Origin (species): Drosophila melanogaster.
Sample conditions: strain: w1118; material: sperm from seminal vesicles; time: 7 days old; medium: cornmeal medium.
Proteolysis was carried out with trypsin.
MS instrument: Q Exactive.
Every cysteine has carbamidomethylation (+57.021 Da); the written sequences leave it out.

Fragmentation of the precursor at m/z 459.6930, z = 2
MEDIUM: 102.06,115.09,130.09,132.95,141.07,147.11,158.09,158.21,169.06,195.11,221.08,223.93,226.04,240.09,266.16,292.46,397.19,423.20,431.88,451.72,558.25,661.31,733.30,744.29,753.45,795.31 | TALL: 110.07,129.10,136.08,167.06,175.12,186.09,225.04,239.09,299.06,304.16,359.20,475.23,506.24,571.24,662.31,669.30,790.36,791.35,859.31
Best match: ANYM[Oxidation]TM[Oxidation]R
Probability: 90%
PTMs: oxidation on M4 and oxidation on M6
Chemical formula: C36H59N11O13S2
Precursor mass error: -2.3 ppm
Matched intensity: 23%
Organism: Drosophila melanogaster
Precursor neutral mass: 917.371 Da
Interpreted peaks: 136.08 (immonium Y); 158.09 (a2); 169.06 (b2-NH3); 175.12 (y1); 186.09 (b2); 423.20 (y3); 506.24 (y4-CH4SO); 669.30 (y5-CH4SO); 733.30 (y5)